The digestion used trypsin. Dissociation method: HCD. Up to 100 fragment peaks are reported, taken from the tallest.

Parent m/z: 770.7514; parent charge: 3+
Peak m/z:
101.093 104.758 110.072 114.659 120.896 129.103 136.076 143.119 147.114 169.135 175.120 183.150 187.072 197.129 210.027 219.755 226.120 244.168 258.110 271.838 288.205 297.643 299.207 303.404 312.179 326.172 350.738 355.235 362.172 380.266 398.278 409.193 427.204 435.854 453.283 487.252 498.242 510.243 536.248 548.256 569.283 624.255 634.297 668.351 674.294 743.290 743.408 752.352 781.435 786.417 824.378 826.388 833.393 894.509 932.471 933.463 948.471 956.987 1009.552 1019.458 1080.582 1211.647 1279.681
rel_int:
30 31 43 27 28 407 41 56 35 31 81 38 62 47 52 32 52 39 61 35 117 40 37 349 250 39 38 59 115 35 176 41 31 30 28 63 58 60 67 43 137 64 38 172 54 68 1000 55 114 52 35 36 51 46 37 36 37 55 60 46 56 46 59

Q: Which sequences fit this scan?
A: AVKVPQAHAEAQADLLVAADHR
Chance of being right: 0.99

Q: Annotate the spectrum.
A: imm H (110.072); a(2) (143.119); y(1) (175.120); int(AAD) (258.110); b(3) (299.207); y(2) (312.179); int(LVAA) (355.235); b(4)-H2O (380.266); b(4) (398.278); y(3)-H2O (409.193); y(3) (427.204); int(KVPQ) (453.283); y(4) (498.242); y(5) (569.283); int(PQAHAE) (634.297); y(6) (668.351); y(7) (781.435); y(8) (894.509); y(18)-NH3(2+) (948.471); y(18)(2+) (956.987); y(9) (1009.552); y(10) (1080.582); y(12) (1279.681)

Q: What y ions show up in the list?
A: y1, y2, y3, y4, y5, y6, y7, y8, y9, y10, y12 and y18.

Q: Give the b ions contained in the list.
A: b3 and b4.

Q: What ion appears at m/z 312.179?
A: At m/z 312.179 the ion is y(2), which denotes the last 2 residues (HR), charge 1+.

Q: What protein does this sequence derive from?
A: FI03684p (CG10512-RA, B5RIN9), residues 166 to 187 (shared; other genes: 2).